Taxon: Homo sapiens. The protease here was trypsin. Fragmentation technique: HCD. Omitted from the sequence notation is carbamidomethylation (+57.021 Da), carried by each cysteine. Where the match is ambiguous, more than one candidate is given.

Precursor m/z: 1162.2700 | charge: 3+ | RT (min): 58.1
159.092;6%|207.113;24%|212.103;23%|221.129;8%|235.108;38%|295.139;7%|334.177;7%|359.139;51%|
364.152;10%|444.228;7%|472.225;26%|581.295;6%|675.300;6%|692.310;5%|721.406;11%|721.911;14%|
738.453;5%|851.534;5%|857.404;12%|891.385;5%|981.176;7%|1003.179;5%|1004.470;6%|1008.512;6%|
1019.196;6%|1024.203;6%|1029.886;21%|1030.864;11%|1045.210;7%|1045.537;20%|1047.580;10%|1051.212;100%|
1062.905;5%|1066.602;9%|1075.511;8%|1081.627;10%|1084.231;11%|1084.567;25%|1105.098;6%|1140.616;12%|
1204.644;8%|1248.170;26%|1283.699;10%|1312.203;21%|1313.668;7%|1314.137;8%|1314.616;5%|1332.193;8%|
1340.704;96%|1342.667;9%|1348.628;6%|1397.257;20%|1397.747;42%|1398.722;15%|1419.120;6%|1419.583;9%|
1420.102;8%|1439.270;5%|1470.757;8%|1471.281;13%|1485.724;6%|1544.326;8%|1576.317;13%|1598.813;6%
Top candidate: SFVPNM[Oxidation]IGGASQADLAVLVISARKGEFETGFEK
Match probability: 99%
Monoisotopic mass: 3483.7708 Da | Error: +5.0 ppm | Matched intensity: 66% | Stretches of unproven order: S1-F2, P4-N5, L15-V19, A22-E26, F27-E28, T29-K33
Labelled peaks:
159.092;6% "n/a"|207.113;24% "a2"|212.103;23% "n/a"|221.129;8% "n/a"|235.108;38% "b2"|295.139;7% "n/a"|334.177;7% "b3"|359.139;51% "int(PNM[Oxidation])"|
364.152;10% "n/a"|444.228;7% "n/a"|472.225;26% "int(PNM[Oxidation]I)"|581.295;6% "y5"|675.300;6% "n/a"|692.310;5% "b6"|721.406;11% "n/a"|721.911;14% "n/a"|
738.453;5% "n/a"|851.534;5% "n/a"|857.404;12% "y7"|891.385;5% "n/a"|981.176;7% "n/a"|1003.179;5% "n/a"|1004.470;6% "n/a"|1008.512;6% "n/a"|
1019.196;6% "n/a"|1024.203;6% "n/a"|1029.886;21% "n/a"|1030.864;11% "n/a"|1045.210;7% "n/a"|1045.537;20% "n/a"|1047.580;10% "y19(2+)"|1051.212;100% "y30(3+)"|
1062.905;5% "n/a"|1066.602;9% "n/a"|1075.511;8% "n/a"|1081.627;10% "n/a"|1084.231;11% "y31(3+)"|1084.567;25% "y31(3+)+i"|1105.098;6% "y20(2+)"|1140.616;12% "y21(2+)"|
1204.644;8% "y22(2+)"|1248.170;26% "y23(2+)"|1283.699;10% "y24(2+)"|1312.203;21% "y25(2+)"|1313.668;7% "n/a"|1314.137;8% "n/a"|1314.616;5% "n/a"|1332.193;8% "y26-NH3(2+)"|
1340.704;96% "y26(2+)"|1342.667;9% "n/a"|1348.628;6% "n/a"|1397.257;20% "y27(2+)"|1397.747;42% "y27(2+)+i"|1398.722;15% "y12"|1419.120;6% "n/a"|1419.583;9% "n/a"|
1420.102;8% "n/a"|1439.270;5% "n/a"|1470.757;8% "y28(2+)"|1471.281;13% "n/a"|1485.724;6% "y13"|1544.326;8% "n/a"|1576.317;13% "y30(2+)"|1598.813;6% "y14"